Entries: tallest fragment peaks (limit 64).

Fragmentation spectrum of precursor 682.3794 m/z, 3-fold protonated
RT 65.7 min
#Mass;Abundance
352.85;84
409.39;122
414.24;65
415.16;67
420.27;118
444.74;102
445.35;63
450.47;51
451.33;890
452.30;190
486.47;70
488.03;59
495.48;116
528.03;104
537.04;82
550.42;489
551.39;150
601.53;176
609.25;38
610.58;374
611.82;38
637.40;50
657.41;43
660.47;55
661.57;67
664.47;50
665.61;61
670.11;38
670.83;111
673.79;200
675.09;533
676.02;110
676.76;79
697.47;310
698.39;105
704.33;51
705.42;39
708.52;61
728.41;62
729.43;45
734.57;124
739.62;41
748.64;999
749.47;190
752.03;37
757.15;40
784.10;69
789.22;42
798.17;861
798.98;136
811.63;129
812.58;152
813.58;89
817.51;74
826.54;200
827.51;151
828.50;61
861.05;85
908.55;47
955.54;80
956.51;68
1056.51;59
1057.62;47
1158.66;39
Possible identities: {"[+304.2071]-DFHIATTEEFVK[+304.2071]": "99%"}
Modified residues: a TMTpro tag on the N-terminus and a TMTpro tag on K12
Elemental formula: C82[13C]14H147N17[15N]4O27
Monoisotopic mass: 2044.1126 Da
Precursor mass error: +1.8 ppm
Matched intensity: 65%
Backbone bonds with an ion: 10 of 11
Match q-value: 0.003
Observed mass: 2044.116 Da
Residues whose order the peaks leave open: F2-H3
Annotation: b3^2 352.85; b4^2 409.39; b1 420.27; b5^2 444.74; y1 451.33; y1 13C 452.30; b6^2 495.48; y2 550.42; y2 13C 551.39; b8-18^2 601.53; b8^2 610.58; b9^2 675.09; y3 697.47; y3 13C 698.39; b3 704.33; b10^2 748.64; b11^2 798.17; b4 817.51; y4 826.54; y5 955.54

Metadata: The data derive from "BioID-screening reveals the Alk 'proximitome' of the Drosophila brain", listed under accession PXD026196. Species: Drosophila melanogaster. Sample conditions: material: larval brain; extract: streptavidin pull-down of biotinylated proteins. Cleavage enzyme: trypsin. Mass spectrometer: Orbitrap Fusion Lumos. Fragmentation method: CID. Fragment masses are of low resolution, good to about 0.5 m/z.